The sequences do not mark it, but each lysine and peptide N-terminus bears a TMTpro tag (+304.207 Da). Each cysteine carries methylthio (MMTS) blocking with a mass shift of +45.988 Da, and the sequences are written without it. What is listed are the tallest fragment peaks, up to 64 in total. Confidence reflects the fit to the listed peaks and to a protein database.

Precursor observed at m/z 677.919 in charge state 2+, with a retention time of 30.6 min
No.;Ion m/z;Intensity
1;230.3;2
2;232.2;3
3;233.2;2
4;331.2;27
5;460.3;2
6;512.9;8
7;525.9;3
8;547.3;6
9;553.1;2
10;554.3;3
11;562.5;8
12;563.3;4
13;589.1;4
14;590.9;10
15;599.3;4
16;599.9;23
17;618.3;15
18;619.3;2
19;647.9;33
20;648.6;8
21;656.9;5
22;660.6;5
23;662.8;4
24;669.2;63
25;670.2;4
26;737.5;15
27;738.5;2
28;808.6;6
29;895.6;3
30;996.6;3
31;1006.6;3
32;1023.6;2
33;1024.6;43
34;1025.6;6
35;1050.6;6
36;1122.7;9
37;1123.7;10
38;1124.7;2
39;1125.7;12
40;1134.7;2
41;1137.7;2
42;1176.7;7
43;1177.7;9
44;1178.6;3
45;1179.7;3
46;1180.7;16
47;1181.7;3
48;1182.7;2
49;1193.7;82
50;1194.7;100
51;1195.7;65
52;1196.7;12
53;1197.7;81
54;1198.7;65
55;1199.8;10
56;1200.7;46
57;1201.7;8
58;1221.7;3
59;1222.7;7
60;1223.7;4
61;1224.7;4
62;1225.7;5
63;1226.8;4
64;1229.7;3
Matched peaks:
669.2  p-18(2+)
1024.6  b4
331.2  y3
1180.7  b6
618.3  y6
737.5  b1
1123.7  b5
590.9  b6(2+)
808.6  b2
547.3  y5
1025.6  b4 M+1
1181.7  b6 M+1
232.2  y2
895.6  b3
996.6  a4
1006.6  b4-18
1124.7  b5 M+1
460.3  y4
619.3  y6 M+1
738.5  b1 M+1
Likeliest peptide: KASEVGR
Probability correct: 99%
Elemental formula: C46[13C]14H105N13[15N]4O17
Intensity explained: 26%
Backbone bonds with an ion: 6 of 6
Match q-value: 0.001
Protein match: ALK tyrosine kinase receptor (ALK, Q9UM73)
Position in protein: 194-200
Protein's organism: Homo sapiens
Neutral mass: 1353.823 Da

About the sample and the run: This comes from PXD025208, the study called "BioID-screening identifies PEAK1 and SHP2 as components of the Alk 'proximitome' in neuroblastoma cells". The sample was taken from Homo sapiens. Conditions of this sample: strain: neuroblastoma cell line expressing inducible ALK-BirA*; material: cells; extract: streptavidin pull-down of biotinylated proteins. Proteolysis: trypsin. The instrument in this experiment was Orbitrap Fusion Lumos; ions were fragmented by CID. Fragment tolerance: 0.5 m/z.